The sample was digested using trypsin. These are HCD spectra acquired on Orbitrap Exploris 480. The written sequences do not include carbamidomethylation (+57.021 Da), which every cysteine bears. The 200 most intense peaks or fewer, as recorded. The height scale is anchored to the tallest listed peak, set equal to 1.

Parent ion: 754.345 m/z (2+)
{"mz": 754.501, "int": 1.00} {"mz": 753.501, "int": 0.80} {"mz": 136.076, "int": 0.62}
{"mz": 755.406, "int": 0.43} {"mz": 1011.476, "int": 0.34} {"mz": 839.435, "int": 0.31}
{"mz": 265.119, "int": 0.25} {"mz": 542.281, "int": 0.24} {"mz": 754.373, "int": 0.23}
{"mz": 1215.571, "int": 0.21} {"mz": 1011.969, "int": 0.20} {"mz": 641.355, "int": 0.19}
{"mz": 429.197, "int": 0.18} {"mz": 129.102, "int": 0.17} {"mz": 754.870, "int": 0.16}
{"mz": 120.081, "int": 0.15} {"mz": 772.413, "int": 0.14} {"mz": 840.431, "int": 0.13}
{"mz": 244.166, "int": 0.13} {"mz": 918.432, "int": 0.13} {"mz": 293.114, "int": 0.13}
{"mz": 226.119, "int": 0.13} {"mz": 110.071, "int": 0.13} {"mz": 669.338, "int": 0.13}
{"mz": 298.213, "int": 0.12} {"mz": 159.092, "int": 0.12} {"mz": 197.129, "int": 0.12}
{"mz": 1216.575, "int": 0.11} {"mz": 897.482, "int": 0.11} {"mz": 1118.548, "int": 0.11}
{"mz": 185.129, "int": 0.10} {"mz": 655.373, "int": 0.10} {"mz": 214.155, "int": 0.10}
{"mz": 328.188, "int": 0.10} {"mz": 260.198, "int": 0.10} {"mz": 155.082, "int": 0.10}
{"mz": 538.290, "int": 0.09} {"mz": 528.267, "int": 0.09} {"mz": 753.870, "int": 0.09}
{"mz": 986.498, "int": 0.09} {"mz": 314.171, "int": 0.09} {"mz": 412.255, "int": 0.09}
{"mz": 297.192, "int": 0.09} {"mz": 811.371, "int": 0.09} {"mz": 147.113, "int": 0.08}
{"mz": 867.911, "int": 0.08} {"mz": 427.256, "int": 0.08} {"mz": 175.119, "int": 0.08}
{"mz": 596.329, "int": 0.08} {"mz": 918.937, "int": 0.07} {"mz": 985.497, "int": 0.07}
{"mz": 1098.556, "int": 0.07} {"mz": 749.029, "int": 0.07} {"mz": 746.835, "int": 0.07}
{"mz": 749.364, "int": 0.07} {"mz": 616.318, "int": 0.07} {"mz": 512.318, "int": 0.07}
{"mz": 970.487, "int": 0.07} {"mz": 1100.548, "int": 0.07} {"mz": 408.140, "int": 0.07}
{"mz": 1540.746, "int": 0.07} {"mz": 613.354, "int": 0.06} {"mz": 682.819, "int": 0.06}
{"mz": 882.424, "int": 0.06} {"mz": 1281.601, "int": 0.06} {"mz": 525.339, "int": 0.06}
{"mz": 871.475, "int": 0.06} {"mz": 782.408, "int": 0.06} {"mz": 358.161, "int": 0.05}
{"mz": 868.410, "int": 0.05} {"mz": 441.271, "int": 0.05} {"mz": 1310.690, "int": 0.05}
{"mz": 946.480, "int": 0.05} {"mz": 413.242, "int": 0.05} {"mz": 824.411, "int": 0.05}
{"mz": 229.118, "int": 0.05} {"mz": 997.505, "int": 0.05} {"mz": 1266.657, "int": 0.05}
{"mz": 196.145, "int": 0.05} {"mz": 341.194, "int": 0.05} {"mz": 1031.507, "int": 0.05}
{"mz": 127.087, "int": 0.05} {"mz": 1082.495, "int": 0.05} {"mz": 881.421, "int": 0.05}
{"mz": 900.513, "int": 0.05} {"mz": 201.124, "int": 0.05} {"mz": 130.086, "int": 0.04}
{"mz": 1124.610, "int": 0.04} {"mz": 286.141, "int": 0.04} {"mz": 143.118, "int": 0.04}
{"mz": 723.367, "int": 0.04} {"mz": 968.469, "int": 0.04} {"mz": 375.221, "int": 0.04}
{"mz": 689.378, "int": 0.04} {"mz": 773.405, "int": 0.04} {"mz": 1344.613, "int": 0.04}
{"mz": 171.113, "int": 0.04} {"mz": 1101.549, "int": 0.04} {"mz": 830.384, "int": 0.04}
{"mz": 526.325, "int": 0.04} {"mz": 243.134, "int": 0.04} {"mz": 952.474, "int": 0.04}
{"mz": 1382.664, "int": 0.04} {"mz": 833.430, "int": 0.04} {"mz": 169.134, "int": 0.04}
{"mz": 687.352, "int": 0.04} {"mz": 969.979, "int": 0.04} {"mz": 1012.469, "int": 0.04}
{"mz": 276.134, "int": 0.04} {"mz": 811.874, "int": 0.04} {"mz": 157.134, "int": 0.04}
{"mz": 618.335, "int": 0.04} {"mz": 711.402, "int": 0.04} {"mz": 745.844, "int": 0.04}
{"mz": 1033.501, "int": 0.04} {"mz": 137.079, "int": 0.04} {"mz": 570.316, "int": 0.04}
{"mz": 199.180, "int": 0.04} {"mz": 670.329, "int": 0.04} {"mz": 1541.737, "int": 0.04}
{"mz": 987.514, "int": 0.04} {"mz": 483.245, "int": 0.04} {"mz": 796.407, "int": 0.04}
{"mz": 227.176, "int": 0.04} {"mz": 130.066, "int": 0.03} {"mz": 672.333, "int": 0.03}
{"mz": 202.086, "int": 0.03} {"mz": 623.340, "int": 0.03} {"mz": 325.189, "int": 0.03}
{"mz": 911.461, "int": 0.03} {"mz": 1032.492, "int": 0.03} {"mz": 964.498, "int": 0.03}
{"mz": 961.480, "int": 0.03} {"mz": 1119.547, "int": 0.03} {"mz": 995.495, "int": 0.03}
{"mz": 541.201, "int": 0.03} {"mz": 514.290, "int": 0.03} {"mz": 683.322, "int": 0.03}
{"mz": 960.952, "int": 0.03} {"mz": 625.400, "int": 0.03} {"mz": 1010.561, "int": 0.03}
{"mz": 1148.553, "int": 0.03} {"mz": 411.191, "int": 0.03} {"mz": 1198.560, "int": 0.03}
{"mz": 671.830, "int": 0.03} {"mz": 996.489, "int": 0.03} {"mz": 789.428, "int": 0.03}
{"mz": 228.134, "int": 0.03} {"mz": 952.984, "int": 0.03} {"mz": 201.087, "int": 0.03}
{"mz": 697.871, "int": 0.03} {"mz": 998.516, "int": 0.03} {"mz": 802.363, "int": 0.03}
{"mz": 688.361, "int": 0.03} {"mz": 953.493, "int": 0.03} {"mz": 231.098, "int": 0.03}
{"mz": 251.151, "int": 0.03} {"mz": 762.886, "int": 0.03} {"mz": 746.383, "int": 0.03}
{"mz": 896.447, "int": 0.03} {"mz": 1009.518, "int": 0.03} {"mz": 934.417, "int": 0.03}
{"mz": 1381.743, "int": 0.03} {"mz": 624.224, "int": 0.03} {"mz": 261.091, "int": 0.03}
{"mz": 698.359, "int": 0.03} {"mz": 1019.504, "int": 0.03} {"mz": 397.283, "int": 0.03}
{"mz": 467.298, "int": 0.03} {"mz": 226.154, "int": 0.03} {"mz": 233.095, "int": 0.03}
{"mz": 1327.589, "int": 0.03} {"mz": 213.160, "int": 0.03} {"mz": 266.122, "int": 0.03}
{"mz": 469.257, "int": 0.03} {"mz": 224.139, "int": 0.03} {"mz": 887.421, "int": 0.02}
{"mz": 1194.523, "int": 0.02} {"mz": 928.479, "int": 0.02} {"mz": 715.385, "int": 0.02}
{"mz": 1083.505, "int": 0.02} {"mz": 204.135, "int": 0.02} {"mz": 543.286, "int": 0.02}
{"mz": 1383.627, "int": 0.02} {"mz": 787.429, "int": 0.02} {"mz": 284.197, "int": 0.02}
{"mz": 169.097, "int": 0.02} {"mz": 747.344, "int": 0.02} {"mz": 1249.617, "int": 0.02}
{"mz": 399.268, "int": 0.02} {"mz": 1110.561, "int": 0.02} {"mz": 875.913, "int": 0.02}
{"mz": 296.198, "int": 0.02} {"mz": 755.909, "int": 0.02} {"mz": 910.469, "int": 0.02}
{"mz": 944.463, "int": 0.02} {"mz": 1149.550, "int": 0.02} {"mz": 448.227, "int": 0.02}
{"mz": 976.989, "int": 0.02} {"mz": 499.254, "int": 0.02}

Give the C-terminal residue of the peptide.
K, lysine.

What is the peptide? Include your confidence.
YEDNFGLMYDLK, probability 99%

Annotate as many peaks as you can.
120.081 -> Imm-F, 129.102 -> y1-H2O, 130.086 -> y1-NH3, 136.076 -> Imm-Y, 137.079 -> Imm-Y isotope, 147.113 -> y1, 260.198 -> y2, 265.119 -> a2, 266.122 -> a2 isotope, 293.114 -> b2, 375.221 -> y3, 408.140 -> b3, 538.290 -> y4, 669.338 -> y5, 782.408 -> y6, 839.435 -> y7, 840.431 -> y7 isotope, 986.498 -> y8, 1100.548 -> y9, 1101.549 -> y9 isotope, 1198.560 -> y10-NH3, 1215.571 -> y10, 1216.575 -> y10 isotope, 1327.589 -> y11-NH3, 1344.613 -> y11
Another precursor seems to contribute: GPAVGIDLGTTYSCVGVFQHGK (3+, m/z 755.04): 155.082 -> b2, 204.135 -> y2, 226.119 -> b3, 325.189 -> b4, 341.194 -> y3, 616.318 -> y5, 715.385 -> y6, 772.413 -> y7, 871.475 -> y8, 1031.507 -> y9, 1118.548 -> y10, 1281.601 -> y11